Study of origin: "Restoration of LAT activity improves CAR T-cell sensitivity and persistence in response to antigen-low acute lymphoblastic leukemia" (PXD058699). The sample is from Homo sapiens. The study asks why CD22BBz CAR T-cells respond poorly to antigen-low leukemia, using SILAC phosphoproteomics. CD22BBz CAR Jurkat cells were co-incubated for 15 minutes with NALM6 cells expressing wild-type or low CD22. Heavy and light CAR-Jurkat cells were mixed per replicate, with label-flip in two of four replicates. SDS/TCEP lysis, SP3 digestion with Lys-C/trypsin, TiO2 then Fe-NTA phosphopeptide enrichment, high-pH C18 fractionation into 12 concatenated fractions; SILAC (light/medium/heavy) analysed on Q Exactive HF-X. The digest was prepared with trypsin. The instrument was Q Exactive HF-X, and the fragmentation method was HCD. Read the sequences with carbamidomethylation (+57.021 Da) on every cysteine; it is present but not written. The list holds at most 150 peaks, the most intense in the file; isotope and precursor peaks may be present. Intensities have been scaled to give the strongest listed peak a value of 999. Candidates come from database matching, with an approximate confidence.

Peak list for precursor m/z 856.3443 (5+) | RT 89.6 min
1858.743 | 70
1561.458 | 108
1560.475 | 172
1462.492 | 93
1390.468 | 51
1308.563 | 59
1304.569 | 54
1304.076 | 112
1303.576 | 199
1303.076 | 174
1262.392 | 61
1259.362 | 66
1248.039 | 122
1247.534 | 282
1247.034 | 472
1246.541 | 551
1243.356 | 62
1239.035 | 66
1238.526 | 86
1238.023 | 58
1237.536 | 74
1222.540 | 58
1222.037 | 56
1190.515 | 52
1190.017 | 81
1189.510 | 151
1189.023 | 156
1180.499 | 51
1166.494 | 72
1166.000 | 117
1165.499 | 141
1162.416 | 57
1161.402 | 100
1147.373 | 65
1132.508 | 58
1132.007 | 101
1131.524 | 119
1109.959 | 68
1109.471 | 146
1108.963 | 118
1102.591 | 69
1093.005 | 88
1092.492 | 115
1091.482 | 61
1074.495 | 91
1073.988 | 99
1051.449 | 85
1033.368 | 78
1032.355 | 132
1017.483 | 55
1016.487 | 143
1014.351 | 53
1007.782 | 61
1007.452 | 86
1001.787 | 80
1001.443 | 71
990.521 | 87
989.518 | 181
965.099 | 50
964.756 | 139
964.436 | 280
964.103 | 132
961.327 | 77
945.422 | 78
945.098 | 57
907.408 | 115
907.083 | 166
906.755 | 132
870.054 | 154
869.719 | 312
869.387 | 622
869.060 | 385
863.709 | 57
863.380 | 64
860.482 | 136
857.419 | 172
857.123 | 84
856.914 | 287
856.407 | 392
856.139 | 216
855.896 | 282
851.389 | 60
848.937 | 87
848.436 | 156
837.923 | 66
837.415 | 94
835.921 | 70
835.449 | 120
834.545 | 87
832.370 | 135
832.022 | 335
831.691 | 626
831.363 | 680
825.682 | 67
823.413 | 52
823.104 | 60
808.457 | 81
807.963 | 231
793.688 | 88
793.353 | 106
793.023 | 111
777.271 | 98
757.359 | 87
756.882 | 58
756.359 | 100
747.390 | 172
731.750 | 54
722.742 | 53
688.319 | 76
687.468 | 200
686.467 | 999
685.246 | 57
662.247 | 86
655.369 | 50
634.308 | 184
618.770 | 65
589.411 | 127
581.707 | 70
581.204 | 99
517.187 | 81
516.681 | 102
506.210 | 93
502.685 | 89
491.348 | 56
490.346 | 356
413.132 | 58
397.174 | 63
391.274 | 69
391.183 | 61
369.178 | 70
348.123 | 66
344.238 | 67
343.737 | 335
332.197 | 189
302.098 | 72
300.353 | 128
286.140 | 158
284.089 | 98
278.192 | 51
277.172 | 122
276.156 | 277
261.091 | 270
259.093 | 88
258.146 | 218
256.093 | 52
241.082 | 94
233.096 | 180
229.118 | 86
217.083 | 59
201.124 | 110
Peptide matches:
- MESEGGADDS(+79.97)AEEGDLLDDDDNEDRGDDQLELIKDDEK - near certain, 98%
Modifications: phosphorylation on S10
Molecular formula: C165H258N45O84PS
Cleavages seen: 23 of 37
From protein: Heterogeneous nuclear ribonucleoproteins C1/C2 (HNRNPC, P07910)
Location: 251-288
Species: Homo sapiens
Precursor neutral mass: 4276.685 Da
Residues the ladder does not order: M1-E2, E4-A7, D9-E12, N22-D24, R25-Q29, E37-K38
Peak assignments: internal DL-CO = 201.124; internal ES = 217.083; internal DL = 229.118; a2 = 233.096; internal EE-H2O = 241.082; y2-H2O = 258.146; internal EE = 259.093; b2 = 261.091; y2 = 276.156; internal GDL = 286.140; internal ADD = 302.098; b3 = 348.123; y3 = 391.183; y4 = 506.210; y5 = 634.308; b7 = 662.247; y6 = 747.390; b8 = 777.271; y20(3+) = 793.023; y20(3+) isotope = 793.353; y20(3+) 2nd isotope = 793.688; y21(3+) = 831.363; y21(3+) isotope = 831.691; y21(3+) 2nd isotope = 832.022; y14(2+) = 837.415; y14(2+) isotope = 837.923; y7 = 860.482; y22(3+) = 869.060; y22(3+) isotope = 869.387; y22(3+) 2nd isotope = 869.719; y22(3+) 3rd isotope = 870.054; y23(3+) = 906.755; y23(3+) isotope = 907.083; y24(3+) = 945.098; b10-H3PO4 = 961.327; y25(3+) = 964.103; y25(3+) isotope = 964.436; y8 = 989.518; y8 isotope = 990.521; y17-H2O(2+) = 1007.452; y17(2+) = 1016.487; b11-H3PO4 = 1032.355; y18(2+) = 1073.988; y18(2+) isotope = 1074.495; y9 = 1102.591; y19(2+) = 1131.524; b12-H3PO4 = 1161.402; b12-H3PO4 isotope = 1162.416; y20-NH3(2+) = 1180.499; y20(2+) = 1189.023; y21-H2O(2+) = 1237.536; y21-NH3(2+) = 1238.023; y21-NH3(2+) isotope = 1238.526; y21-NH3(2+) 2nd isotope = 1239.035; y21(2+) = 1246.541; y21(2+) isotope = 1247.034; y21(2+) 2nd isotope = 1247.534; y21(2+) 3rd isotope = 1248.039; b12 = 1259.362; y22(2+) = 1303.076; y22(2+) isotope = 1303.576; y22(2+) 2nd isotope = 1304.076; y22(2+) 3rd isotope = 1304.569; b15-H3PO4 = 1462.492; b15 = 1560.475